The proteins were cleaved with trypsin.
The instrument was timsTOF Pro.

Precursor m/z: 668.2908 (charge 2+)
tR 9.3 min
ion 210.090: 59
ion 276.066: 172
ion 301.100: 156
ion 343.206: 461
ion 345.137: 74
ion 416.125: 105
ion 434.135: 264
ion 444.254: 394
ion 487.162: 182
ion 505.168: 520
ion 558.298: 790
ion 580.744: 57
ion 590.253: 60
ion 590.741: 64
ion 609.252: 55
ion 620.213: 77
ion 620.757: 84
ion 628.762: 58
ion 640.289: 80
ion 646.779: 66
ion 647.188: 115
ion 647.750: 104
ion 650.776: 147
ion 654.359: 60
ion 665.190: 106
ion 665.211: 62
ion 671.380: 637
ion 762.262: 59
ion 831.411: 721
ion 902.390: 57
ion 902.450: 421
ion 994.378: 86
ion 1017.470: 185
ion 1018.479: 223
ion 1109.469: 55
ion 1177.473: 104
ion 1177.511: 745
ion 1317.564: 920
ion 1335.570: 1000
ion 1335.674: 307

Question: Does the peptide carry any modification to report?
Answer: Yes, this peptide has carbamidomethylation on C3 and carbamidomethylation on C6.

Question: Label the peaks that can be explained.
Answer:
mz,ion
343.206,y3
444.254,y4
558.298,y5
671.380,y6
831.411,y7
902.450,y8
1017.470,y9
1177.511,y10
434.135,b4
505.168,b5
665.211,b6
654.359,y6-NH3
580.744,y10-NH3^2
301.100,b3-H2O
416.125,b4-H2O
487.162,b5-H2O
647.188,b6-H2O
1335.570,prec
276.066,int. C[+57.0215]D
1018.479,y9 13C

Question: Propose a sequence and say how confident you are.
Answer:
1. GTC[+57.0215]DAC[+57.0215]LNTPAR (high)

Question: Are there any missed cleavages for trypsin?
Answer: Missed cleavages: none.

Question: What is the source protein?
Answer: Alcohol dehydrogenase zinc-binding domain protein (Amuc_2116, B2UPP7), residues 98 to 109.